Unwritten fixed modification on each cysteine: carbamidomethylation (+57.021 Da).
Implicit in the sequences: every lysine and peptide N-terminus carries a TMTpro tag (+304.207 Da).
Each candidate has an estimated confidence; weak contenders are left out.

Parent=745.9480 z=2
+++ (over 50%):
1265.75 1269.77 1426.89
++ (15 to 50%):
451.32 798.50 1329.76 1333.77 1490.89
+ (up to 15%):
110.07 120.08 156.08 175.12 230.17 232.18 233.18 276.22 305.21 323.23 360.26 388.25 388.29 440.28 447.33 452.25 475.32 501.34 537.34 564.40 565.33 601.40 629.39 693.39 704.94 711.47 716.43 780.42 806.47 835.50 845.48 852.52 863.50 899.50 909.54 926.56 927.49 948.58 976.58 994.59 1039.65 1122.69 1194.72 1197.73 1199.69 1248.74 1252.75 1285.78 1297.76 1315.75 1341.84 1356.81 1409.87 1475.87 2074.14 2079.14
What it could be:
1) M[Oxidation]LQSFIK, 0.99
Modifications: oxidation on M1
Elemental formula: C56[13C]14H117N11[15N]4O17S
Calculated mass: 1489.8824 Da
Precursor mass error: -0.6 ppm
Share of listed intensity explained: 33%
Peak annotations: [(451.32, "y1"), (564.40, "y2"), (711.47, "y3"), (798.50, "y4"), (926.56, "y5"), (1039.65, "y6"), (452.25, "b1"), (565.33, "b2"), (693.39, "b3"), (780.42, "b4"), (927.49, "b5"), (909.54, "y5-NH3"), (501.34, "b2-CH4SO"), (629.39, "b3-CH4SO"), (716.43, "b4-CH4SO"), (863.50, "b5-CH4SO"), (976.58, "b6-CH4SO"), (537.34, "a2"), (899.50, "a5"), (1490.89, "precursor"), (120.08, "immonium F"), (305.21, "cleaved tag")]

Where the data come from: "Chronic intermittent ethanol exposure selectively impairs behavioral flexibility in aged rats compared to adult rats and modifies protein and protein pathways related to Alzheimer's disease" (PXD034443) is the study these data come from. The sample analysed here came from Rattus norvegicus. Recorded for this sample: material: hippocampus; time: aged (70 weeks old at start); tmt mix: ethanol gavage and water gavage rats; fraction: 5. Peptides were generated by digestion with trypsin. Measurements were performed with Q Exactive HF as the instrument.